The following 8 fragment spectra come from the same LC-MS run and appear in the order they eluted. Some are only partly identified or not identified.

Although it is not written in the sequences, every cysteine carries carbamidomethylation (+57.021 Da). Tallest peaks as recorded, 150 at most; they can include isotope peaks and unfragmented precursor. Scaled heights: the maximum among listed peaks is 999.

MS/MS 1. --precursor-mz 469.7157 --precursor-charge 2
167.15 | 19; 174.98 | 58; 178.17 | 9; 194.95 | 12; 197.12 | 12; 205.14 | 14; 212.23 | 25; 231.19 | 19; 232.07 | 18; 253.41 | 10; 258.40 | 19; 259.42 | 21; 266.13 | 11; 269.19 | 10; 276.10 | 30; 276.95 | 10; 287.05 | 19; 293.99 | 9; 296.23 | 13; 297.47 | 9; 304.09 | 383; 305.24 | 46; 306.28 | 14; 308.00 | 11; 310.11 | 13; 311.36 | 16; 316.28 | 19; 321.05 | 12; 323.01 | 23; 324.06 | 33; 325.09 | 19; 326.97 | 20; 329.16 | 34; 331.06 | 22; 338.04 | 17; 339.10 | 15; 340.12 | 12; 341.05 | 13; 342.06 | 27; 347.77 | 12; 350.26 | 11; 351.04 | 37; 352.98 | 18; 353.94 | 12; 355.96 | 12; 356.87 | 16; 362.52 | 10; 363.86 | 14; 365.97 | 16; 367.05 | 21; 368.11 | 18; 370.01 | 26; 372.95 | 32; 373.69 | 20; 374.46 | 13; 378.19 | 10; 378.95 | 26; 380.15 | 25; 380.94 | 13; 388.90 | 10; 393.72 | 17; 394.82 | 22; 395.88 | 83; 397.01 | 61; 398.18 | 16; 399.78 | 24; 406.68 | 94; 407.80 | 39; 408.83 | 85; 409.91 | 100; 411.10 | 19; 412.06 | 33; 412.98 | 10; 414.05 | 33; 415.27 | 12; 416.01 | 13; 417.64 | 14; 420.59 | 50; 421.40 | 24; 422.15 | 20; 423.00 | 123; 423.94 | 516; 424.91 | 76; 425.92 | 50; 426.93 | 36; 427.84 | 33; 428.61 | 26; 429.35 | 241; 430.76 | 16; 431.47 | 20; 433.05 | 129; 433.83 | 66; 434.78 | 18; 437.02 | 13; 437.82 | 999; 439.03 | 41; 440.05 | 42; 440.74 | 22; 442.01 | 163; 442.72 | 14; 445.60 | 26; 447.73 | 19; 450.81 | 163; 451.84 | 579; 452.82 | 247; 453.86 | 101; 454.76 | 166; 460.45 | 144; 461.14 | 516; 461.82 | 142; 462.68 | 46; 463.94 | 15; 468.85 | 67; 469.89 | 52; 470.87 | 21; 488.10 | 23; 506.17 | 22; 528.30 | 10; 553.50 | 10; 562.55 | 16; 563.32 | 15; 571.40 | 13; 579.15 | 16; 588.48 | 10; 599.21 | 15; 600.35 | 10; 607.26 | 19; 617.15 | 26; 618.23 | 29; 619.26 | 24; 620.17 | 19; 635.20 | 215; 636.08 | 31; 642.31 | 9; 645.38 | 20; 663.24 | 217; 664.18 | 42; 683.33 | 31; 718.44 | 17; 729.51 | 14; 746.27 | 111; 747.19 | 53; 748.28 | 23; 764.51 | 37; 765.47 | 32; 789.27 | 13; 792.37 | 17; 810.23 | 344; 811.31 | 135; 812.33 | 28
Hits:
1. KM[Oxidation]TEEER (95%)
Calculated mass: 937.4175 Da
Mass error: -0.7 ppm
Stretches of unproven order: T3-E4
Matched peaks: y1 +R 174.98 | y2 +E 304.09 | y3 +E 433.05 | y5 +TE 663.24 | y6 +M[Oxidation] 810.23 | b2 +KM[Oxidation] 276.10 | b4 +TE 506.17 | b5 +E 635.20 | b4-H2O 488.10 | b5-H2O 617.15 | b5-NH3 618.23 | b6-H2O 746.27 | prec-H2O^2+ 461.14 | b5 isotope 636.08 | y5 isotope 664.18 | y6 isotope 811.31

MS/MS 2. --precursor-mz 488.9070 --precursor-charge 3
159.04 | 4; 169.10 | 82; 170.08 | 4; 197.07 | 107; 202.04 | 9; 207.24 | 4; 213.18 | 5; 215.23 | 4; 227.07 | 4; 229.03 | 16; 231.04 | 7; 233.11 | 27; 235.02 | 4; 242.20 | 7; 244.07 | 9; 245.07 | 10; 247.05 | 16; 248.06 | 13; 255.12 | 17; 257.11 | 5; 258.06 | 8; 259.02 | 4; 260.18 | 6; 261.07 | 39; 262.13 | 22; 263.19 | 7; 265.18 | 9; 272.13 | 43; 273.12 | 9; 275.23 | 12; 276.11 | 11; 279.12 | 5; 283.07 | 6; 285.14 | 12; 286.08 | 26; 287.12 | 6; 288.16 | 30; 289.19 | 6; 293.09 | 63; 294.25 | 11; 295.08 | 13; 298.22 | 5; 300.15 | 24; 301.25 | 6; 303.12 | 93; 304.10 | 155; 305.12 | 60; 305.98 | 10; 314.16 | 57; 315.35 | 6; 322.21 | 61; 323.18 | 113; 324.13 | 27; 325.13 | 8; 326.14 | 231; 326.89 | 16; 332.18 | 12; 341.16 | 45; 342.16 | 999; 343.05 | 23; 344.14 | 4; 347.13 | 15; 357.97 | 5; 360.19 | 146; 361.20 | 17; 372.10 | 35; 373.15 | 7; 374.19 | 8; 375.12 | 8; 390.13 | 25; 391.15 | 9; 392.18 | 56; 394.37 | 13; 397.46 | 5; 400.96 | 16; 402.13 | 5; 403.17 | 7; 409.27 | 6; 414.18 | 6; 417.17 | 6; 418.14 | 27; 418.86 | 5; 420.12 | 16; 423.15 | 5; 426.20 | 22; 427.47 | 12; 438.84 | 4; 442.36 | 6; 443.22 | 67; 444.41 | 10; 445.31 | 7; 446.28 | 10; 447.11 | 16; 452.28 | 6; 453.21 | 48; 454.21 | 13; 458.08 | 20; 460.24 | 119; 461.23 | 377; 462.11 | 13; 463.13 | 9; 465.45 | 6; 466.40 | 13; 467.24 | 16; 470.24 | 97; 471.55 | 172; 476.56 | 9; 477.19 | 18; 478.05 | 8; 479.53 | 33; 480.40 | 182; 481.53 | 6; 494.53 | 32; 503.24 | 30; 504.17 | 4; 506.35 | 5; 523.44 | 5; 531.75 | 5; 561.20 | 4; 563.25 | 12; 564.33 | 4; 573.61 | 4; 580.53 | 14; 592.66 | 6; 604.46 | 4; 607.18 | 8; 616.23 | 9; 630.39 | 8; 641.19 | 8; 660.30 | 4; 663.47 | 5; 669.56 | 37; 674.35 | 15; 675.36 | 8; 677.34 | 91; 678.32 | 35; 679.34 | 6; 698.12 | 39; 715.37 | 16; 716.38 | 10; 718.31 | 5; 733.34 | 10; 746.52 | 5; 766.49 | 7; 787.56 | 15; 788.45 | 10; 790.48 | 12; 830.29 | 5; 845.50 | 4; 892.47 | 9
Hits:
1. SFKDANGDGIGDIR (90%)
Calculated mass: 1463.7005 Da
Mass error: -0.9 ppm
Stretches of unproven order: S1-D8, G9-I10, G11-D12, I13-R14
Matched peaks: y2 +IR 288.16 | b8^2+ 418.14 | b10^2+ +GI 503.24 | y4-NH3 443.22 | b4-NH3 461.23 | b6-H2O^2+ 323.18 | y4-NH3 isotope 444.41 | b4-NH3 isotope 462.11

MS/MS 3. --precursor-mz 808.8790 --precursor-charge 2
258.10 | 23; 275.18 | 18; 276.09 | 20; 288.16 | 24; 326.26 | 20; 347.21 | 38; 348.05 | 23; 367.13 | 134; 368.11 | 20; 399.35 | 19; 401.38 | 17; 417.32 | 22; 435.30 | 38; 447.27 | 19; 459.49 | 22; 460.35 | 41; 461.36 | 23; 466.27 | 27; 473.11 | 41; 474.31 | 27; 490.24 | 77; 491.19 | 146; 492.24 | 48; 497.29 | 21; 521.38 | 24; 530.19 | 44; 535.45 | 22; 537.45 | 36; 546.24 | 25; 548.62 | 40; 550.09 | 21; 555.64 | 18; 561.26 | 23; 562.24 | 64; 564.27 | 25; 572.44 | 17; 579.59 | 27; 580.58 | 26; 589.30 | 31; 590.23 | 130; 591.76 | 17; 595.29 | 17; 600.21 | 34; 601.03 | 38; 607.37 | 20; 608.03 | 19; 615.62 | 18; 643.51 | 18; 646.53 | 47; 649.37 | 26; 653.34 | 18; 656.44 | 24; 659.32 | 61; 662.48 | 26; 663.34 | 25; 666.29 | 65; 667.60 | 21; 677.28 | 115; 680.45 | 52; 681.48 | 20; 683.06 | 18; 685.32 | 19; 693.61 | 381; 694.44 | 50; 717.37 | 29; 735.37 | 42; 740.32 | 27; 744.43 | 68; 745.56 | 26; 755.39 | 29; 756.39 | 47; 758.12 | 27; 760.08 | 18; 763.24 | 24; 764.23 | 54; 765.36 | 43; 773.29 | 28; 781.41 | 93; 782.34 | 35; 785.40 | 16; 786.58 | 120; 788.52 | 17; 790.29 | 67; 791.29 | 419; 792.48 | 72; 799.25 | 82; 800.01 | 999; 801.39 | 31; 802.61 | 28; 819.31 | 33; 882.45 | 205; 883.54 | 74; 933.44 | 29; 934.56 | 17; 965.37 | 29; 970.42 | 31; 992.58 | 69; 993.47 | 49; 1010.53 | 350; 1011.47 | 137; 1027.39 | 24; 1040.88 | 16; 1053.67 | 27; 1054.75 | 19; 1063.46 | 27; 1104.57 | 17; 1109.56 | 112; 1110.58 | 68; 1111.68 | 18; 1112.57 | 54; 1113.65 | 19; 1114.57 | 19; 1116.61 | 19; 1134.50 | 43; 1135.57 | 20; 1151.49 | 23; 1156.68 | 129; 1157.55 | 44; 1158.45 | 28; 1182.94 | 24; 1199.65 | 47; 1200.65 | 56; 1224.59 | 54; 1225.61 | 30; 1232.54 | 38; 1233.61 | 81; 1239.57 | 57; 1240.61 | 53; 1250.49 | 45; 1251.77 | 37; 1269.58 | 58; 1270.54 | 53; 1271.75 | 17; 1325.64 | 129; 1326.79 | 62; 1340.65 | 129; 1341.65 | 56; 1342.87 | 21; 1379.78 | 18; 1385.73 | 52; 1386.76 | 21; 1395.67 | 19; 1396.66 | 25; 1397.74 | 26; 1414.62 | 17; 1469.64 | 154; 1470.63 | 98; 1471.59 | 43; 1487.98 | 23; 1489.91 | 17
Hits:
1. QYTDVQTDEAVYGK (99%)
Calculated mass: 1615.7366 Da
Mass error: +4.2 ppm
Stretches of unproven order: Q1-Y2, Y12-K14
Matched peaks: y3 +YGK 367.13 | y4 +V 466.27 | y5 +A 537.45 | y6 +E 666.29 | y7 +D 781.41 | y8 +T 882.45 | y9 +Q 1010.53 | y10 +V 1109.56 | y11 +D 1224.59 | y12 +T 1325.64 | b6 735.37 | b10 1151.49 | b11 +V 1250.49 | y6-NH3 649.37 | y9-H2O 992.58 | b4-H2O 490.24 | b4-NH3 491.19 | b5-H2O 589.30 | b5-NH3 590.23 | b6-H2O 717.37 | b8-H2O 933.44 | b9-NH3 1063.46 | b10-NH3 1134.50 | b11-H2O 1232.54 | b11-NH3 1233.61 | b12-NH3 1396.66 | prec-H2O^2+ 800.01 | y3 isotope 368.11 | b4-NH3 isotope 492.24 | y7 isotope 782.34 | y8 isotope 883.54 | b8-H2O isotope 934.56 | y9 isotope 1011.47 | y10 isotope 1110.58 | b10-NH3 isotope 1135.57 | y11 isotope 1225.61 | y12 isotope 1326.79 | b12-NH3 isotope 1397.74

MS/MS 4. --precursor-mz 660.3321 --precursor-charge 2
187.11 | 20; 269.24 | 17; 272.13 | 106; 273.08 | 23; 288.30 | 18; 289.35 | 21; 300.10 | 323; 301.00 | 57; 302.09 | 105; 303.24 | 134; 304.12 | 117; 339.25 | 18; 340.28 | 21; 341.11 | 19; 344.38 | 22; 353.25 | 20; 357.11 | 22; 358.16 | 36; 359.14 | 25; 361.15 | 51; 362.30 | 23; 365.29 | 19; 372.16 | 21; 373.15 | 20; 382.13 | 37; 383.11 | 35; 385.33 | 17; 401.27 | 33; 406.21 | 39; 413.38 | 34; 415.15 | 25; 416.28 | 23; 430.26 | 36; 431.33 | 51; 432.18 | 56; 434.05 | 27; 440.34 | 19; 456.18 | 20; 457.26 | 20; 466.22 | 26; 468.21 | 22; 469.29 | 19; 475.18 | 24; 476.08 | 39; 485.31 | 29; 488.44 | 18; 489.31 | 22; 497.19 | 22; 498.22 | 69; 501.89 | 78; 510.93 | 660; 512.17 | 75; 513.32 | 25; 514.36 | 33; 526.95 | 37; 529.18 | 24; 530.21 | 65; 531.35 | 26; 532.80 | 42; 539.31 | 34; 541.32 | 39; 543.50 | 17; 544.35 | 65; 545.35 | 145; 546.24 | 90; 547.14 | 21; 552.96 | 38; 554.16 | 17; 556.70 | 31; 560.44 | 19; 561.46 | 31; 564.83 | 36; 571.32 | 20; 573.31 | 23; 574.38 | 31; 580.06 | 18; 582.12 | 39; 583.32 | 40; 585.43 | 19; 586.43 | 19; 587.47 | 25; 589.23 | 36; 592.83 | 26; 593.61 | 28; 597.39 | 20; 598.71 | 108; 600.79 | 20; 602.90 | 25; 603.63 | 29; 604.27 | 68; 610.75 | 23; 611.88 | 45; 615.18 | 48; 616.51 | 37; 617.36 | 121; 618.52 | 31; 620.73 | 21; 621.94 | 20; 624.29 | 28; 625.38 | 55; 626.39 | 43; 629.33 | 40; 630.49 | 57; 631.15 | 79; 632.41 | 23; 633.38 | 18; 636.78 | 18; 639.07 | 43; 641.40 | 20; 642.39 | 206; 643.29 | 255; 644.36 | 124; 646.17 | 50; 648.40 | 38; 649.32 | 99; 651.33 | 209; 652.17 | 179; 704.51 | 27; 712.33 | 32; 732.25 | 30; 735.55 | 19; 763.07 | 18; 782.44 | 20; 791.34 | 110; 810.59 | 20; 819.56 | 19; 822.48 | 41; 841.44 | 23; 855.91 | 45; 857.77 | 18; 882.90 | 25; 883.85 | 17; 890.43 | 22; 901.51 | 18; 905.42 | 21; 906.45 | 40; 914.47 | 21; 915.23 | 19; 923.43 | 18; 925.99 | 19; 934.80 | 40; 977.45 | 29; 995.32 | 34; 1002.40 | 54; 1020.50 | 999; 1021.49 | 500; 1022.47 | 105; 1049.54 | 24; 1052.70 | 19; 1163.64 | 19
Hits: no reliable match

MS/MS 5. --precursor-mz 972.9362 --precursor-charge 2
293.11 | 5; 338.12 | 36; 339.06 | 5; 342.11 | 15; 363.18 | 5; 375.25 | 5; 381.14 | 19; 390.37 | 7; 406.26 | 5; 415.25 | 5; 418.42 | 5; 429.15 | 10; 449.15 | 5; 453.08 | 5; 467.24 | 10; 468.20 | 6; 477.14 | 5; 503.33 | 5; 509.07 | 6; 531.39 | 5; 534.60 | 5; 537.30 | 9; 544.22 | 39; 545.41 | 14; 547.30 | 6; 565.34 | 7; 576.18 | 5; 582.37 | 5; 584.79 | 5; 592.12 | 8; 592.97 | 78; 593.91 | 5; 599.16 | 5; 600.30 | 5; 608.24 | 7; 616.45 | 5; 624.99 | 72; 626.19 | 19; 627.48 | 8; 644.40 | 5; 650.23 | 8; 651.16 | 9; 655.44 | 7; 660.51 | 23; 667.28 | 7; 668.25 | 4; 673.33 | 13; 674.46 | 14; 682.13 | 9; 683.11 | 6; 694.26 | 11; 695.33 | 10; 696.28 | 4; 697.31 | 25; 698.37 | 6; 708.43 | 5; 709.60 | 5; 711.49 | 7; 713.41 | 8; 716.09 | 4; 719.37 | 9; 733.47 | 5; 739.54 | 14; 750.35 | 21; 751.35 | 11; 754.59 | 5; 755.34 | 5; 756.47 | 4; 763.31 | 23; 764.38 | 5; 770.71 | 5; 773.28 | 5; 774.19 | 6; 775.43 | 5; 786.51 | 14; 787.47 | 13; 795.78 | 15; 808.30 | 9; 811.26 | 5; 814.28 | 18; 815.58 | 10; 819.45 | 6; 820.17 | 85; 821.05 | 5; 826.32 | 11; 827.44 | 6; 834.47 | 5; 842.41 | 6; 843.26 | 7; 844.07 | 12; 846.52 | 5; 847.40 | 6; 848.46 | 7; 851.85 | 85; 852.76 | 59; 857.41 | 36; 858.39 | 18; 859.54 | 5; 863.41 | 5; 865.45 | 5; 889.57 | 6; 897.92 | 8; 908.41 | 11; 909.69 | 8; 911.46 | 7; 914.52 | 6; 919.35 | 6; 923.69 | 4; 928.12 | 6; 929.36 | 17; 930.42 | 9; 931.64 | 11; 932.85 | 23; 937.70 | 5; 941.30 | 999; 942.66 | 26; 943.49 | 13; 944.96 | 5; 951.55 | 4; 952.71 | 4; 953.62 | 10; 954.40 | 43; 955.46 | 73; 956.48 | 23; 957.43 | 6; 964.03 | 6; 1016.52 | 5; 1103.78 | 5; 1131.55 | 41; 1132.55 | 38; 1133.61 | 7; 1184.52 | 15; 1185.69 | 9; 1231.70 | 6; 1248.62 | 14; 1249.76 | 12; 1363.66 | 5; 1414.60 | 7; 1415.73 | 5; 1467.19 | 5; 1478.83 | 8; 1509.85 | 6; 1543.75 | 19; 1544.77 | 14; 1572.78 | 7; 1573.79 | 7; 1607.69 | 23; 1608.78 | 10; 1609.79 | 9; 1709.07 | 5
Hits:
1. IEIPEDYRDM[Oxidation]AEEYR (90%)
Calculated mass: 1943.8571 Da
Mass error: +0.4 ppm
Stretches of unproven order: I1-E2, I3-D6, Y7-D9, M10-E13, Y14-R15
Matched peaks: y9^2+ 624.99 | y13^2+ 851.85 | b6 697.31 | b9 +YRD 1131.55 | b13 1607.69 | b6 isotope 698.37 | b13 isotope 1608.78

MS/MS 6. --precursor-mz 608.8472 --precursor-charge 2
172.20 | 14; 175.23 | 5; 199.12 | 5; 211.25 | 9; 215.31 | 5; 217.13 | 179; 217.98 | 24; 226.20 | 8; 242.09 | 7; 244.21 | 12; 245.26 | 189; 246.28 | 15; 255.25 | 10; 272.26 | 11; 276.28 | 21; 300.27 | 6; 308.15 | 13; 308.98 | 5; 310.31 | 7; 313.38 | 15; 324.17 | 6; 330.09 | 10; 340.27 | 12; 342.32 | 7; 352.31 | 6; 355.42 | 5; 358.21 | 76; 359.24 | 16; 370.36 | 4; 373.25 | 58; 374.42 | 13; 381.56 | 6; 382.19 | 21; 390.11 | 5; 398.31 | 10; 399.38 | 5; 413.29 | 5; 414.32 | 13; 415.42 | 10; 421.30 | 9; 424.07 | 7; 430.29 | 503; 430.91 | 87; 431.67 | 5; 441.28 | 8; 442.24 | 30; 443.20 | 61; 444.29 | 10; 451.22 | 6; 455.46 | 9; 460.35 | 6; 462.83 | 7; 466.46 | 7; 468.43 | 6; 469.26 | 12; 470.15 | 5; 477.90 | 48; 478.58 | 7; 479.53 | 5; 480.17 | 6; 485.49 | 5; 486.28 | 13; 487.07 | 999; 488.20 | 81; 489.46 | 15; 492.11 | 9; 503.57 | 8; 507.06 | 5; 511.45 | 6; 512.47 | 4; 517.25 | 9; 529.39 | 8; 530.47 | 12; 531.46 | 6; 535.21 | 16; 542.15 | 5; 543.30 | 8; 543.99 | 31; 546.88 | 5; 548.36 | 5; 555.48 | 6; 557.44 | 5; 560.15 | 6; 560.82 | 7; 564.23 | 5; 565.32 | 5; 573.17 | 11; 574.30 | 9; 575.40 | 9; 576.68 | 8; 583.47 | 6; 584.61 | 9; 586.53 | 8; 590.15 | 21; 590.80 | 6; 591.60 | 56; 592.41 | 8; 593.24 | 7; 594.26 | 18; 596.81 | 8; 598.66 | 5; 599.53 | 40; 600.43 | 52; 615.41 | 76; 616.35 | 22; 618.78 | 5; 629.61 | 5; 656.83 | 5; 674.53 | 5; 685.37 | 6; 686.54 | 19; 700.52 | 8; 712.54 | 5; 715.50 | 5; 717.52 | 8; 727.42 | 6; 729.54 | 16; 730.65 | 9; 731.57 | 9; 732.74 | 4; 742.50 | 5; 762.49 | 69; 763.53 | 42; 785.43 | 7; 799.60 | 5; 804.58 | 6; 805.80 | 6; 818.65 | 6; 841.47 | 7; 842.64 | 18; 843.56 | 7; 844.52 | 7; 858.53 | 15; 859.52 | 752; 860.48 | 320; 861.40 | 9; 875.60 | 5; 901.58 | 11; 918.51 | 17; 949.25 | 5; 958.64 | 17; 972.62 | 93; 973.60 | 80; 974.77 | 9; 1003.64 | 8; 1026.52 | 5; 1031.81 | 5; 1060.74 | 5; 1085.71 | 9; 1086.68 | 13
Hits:
1. MILPFKPSGAR (99%)
Calculated mass: 1215.6798 Da
Mass error: +0.0 ppm
Stretches of unproven order: M1-I2, K6-R11
Matched peaks: y6 615.41 | y7 +F 762.49 | y8 +P 859.52 | y8^2+ 430.29 | y9 +L 972.62 | y9^2+ 487.07 | b2 +MI 245.26 | b3 +L 358.21 | y4-NH3 373.25 | a2 217.13 | b3 isotope 359.24 | y4-NH3 isotope 374.42 | y6 isotope 616.35 | y7 isotope 763.53 | y8 isotope 860.48

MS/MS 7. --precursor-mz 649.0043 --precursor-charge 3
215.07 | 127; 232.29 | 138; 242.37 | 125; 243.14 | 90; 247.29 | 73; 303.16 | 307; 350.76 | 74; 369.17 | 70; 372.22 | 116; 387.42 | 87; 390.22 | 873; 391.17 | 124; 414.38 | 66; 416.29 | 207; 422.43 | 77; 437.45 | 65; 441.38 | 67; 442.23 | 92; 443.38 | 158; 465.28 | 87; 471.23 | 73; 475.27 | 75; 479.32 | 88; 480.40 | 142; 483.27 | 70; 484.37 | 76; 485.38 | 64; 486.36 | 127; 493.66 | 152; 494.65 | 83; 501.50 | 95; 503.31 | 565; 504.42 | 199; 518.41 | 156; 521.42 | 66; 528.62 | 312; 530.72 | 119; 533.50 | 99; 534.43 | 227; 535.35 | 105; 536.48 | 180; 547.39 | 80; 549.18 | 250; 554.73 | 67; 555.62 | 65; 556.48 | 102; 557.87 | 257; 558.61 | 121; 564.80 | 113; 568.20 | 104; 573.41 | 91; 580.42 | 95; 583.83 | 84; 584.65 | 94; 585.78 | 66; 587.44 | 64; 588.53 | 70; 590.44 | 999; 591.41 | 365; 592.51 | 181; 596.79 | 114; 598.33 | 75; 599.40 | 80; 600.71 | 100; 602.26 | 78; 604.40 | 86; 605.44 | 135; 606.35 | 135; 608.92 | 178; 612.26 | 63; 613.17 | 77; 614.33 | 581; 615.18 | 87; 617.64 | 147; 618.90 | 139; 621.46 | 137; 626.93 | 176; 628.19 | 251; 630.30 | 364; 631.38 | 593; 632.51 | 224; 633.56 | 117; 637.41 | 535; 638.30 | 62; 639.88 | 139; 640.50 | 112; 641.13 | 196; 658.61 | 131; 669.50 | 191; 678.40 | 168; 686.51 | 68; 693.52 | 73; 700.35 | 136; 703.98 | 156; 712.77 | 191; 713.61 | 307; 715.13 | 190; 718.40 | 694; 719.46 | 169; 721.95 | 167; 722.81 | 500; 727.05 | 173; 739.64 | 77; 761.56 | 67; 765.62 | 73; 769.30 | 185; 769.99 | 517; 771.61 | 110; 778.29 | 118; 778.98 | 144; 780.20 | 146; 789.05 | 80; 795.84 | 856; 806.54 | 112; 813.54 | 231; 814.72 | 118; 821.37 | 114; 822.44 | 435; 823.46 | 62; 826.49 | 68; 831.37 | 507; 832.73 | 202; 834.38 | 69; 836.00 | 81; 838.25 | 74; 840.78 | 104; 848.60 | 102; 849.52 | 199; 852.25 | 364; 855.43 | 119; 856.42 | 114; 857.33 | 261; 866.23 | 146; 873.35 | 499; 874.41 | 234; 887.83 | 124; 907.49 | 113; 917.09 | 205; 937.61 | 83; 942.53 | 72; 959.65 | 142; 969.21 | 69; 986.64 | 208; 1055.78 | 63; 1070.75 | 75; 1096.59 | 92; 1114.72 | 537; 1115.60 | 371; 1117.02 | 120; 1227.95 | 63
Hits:
1. LTATNEGGEIQLQSLSAGR (99%)
Calculated mass: 1943.9912 Da
Mass error: -0.1 ppm
Stretches of unproven order: L1-T2, A3-T4, G7-E9, G18-R19
Matched peaks: y2 +GR 232.29 | y3 +A 303.16 | y4 +S 390.22 | y5 +L 503.31 | y6 +S 590.44 | y7 +Q 718.40 | y8 +L 831.37 | y9^2+ +Q 480.40 | y13^2+ 658.61 | y14^2+ +E 722.81 | y15^2+ +N 780.20 | y17^2+ +AT 866.23 | b6 630.30 | b9 +GGE 873.35 | b9^2+ 437.45 | b11^2+ +IQ 557.87 | b12^2+ +L 614.33 | b13^2+ +Q 678.40 | b14^2+ +S 721.95 | y4-H2O 372.22 | y7-H2O 700.35 | y9-NH3 942.53 | b4-H2O 369.17 | b5-H2O 483.27 | b6-H2O 612.26 | b9-H2O 855.43 | b2 or y2-NH3 215.07 | y4 isotope 391.17 | y5 isotope 504.42 | y6 isotope 591.41 | y7 isotope 719.46 | b9 isotope 874.41

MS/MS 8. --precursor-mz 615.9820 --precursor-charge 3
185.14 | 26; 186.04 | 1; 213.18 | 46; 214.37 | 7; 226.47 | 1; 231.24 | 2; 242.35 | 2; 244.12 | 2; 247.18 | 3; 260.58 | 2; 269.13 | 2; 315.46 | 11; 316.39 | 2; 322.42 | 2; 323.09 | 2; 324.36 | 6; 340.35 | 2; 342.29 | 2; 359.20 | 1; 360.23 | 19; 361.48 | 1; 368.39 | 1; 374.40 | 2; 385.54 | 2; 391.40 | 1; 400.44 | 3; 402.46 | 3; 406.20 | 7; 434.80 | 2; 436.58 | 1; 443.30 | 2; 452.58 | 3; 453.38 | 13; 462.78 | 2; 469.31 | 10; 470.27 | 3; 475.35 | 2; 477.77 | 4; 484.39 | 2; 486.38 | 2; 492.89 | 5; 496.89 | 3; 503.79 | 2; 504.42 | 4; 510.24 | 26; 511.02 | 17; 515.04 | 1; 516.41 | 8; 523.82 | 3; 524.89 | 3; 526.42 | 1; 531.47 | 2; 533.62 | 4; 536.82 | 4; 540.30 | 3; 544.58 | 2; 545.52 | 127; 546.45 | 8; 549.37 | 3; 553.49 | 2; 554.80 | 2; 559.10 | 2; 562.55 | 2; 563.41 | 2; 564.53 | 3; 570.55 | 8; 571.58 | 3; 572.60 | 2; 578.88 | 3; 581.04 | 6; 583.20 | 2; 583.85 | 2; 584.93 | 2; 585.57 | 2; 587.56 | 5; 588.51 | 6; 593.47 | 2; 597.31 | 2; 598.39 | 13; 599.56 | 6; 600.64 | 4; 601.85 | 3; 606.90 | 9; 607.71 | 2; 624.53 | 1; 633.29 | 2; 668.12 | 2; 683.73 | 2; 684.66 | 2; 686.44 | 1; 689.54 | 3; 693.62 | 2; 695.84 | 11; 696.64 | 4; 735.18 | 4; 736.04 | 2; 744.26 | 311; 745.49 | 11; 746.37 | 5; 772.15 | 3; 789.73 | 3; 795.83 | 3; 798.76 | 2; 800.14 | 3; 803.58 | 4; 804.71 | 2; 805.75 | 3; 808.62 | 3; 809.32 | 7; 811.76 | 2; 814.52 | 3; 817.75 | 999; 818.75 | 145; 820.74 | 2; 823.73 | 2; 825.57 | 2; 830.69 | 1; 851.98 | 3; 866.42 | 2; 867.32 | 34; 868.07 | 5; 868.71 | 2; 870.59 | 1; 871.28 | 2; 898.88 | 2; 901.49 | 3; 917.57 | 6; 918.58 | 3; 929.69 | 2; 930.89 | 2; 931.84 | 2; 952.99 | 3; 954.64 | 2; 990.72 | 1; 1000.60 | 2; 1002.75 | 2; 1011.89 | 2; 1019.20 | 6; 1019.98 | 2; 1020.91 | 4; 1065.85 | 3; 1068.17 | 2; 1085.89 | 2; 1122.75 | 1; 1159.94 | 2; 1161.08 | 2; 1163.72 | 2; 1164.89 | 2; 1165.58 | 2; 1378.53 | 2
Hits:
1. IVFPDDTEMDLTPKPK (60%)
2. something unlisted (40%)
Matched peaks: y13^2+ 744.26 | y14^2+ +F 817.75 | y14^3+ 545.52 | y15^2+ +V 867.32 | b2 +IV 213.18 | a2 185.14

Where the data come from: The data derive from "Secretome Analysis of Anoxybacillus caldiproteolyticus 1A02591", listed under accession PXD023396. The sample was obtained from Thermaerobacillus caldiproteolyticus. Recorded for this sample: strain: 1A02591; material: culture supernatant (secretome); medium: casein medium (0.3% casein, 0.2% yeast extract, artificial seawater, pH 7.5); time: 12 h growth at 55°C; extract: TCA/acetone precipitated proteins, trypsin digest; genome: JAEILW000000000. The protease here was trypsin. Spectra were recorded on LTQ Orbitrap Elite using CID fragmentation. Low-resolution MS/MS; allow 0.5 m/z on fragment masses.